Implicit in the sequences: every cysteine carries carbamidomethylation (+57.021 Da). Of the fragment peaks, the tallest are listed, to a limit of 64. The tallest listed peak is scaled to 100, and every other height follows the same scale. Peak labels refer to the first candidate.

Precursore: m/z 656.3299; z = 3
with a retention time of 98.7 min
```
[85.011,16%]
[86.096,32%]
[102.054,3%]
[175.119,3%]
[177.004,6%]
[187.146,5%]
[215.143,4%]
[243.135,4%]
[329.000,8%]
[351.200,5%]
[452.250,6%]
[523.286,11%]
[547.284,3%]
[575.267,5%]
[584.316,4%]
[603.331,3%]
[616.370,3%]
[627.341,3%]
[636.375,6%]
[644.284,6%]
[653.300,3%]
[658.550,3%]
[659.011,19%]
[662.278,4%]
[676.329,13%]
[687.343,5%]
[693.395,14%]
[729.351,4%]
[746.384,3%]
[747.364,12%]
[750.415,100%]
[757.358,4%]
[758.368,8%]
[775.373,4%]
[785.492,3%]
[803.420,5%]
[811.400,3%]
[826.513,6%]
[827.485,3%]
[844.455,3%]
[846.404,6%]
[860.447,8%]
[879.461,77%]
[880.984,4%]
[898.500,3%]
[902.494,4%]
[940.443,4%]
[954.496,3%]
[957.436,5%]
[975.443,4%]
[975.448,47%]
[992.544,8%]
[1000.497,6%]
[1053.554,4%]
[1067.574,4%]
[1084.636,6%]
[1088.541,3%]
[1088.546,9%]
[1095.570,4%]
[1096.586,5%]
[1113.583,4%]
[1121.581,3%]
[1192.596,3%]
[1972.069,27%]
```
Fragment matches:
| m/z | ion |
|---|---|
| 351.200 | y3 +FGK |
| 452.250 | y4 +T |
| 523.286 | y5 +A |
| 636.375 | y6 +I |
| 693.395 | y7 +G |
| 750.415 | y8 +G |
| 879.461 | y9 +E |
| 992.544 | y10 +I |
| 1121.581 | y11 +E |
| 662.278 | b6 |
| 775.373 | b7 +L |
| 846.404 | b8 +A |
| 975.443 | b9 +E |
| 1088.541 | b10 +I |
| 757.358 | b7-H2O |
| 957.436 | b9-H2O |
| 243.135 | internal-EL |
| 86.096 | immonium L/I |
| 102.054 | immonium E |
Peptide call: NAELM(ox)SLAEIEGGIATFGK
How sure: confident
Could also be: none close
Modifications: oxidation on M5 | Monoisotopic mass: 1965.9717 Da | Bond coverage: 11 of 18 | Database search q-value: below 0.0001 | Neutral mass: 1965.968 Da | Order not fixed by the main ion series: N1-S6, F17-K19

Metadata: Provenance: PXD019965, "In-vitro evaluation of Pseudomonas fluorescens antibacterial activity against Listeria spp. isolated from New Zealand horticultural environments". The analysed material came from Pseudomonas fluorescens. Conditions of this sample: material: cells; medium: BHI broth; time: 24 h growth; extract: whole-cell lysate, tryptic digest. Digested with trypsin. For these measurements the instrument was TripleTOF 6600.